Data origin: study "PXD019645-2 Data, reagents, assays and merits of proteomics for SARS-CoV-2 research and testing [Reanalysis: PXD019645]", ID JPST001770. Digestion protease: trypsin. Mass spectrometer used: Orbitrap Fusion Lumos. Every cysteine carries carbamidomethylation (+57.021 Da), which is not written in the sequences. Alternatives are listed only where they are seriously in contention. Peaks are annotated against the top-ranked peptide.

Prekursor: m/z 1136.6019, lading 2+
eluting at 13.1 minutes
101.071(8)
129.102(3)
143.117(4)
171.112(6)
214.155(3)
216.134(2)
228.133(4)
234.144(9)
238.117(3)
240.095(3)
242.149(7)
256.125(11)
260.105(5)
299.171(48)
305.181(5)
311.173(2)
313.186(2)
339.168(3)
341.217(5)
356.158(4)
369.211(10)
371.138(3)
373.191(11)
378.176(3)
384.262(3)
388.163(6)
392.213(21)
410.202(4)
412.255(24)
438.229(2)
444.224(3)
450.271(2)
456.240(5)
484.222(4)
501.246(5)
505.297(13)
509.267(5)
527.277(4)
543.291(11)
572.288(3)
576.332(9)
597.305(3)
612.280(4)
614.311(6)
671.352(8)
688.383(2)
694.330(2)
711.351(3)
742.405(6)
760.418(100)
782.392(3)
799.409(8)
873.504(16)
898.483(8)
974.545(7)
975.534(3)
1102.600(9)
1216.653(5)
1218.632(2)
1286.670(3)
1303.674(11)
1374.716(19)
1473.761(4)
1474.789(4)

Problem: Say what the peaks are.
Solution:
| m/z | ion |
|---|---|
| 234.144 | y2 |
| 305.181 | y3 |
| 392.213 | y4 |
| 505.297 | y5 |
| 576.332 | y6 |
| 760.418 | y8 |
| 873.504 | y9 |
| 974.545 | y10 |
| 1102.600 | y12 |
| 1216.653 | y13 |
| 1303.674 | y14 |
| 1374.716 | y15 |
| 171.112 | b2 |
| 299.171 | b3 |
| 412.255 | b4 |
| 543.291 | b5 |
| 671.352 | b6 |
| 799.409 | b7 |
| 898.483 | b8 |
| 129.102 | y1-H2O |
| 216.134 | y2-H2O |
| 742.405 | y8-H2O |
| 782.392 | b7-NH3 |
| 143.117 | a2 |
| 214.155 | internal QL-CO |
| 228.133 | internal VQ |
| 242.149 | internal QL |
| 260.105 | internal MQ |
| 341.217 | internal VQL |
| 369.211 | internal LPSA |
| 373.191 | internal QLM |
| 388.163 | internal MQQ |
| 456.240 | internal PSALS |
| 501.246 | internal QLMQ |
| 527.277 | internal PSALSA |
| 101.071 | imm. Q |

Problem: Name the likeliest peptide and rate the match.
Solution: AVQLMQQVASNGATLPSALSASK
Confidence in the match: very strong

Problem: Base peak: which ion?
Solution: The ion y8 accounts for m/z 760.418: the last 8 residues (PSALSASK), charge 1+.

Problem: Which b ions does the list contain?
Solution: b2, b3, b4, b5, b6, b7 and b8.

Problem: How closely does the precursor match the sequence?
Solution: m/z (calc) = 1136.6019; error = 0.0 ppm.

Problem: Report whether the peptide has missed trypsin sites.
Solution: Zero missed sites.